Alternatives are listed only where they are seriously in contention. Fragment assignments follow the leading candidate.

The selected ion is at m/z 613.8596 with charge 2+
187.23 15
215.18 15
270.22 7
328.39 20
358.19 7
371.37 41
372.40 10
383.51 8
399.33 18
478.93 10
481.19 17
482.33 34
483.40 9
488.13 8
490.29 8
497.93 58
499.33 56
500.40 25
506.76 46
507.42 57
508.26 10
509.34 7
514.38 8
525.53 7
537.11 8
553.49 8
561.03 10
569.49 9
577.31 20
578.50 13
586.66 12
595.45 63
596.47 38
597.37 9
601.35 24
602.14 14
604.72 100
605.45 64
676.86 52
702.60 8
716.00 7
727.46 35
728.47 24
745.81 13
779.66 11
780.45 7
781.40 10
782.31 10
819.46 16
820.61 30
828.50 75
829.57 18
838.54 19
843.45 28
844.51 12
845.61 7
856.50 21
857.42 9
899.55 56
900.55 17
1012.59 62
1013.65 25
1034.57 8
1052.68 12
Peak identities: 371.37 [y3]; 499.33 [y4]; 727.46 [y6]; 828.50 [y7]; 899.55 [y8]; 1012.59 [y9]; 506.76 [y9++]; 215.18 [b2]; 328.39 [b3]; 399.33 [b4]; 856.50 [b8]; 1052.68 [b10]; 595.45 [b6-H2O]; 838.54 [b8-H2O]; 1034.57 [b10-H2O]; 187.23 [a2]; 482.33 [b5-H2O or y4-NH3]; 604.72 [parent-H2O++]; 372.40 [y3 M+1]; 829.57 [y7 M+1]; 857.42 [b8 M+1]; 900.55 [y8 M+1]; 1013.65 [y9 M+1]
Call: TILATIDQPVR (prob. 0.99)
Chemical formula: C54H95N15O17
Share of listed intensity explained: 52%
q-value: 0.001
Measured neutral mass: 1225.705 Da

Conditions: The study's record names Bathymodiolus thermophilus and Bathymodiolus azoricus. Sample conditions: material: gill tissue. The protease here was trypsin. Low-resolution MS/MS; allow 0.5 m/z on fragment masses.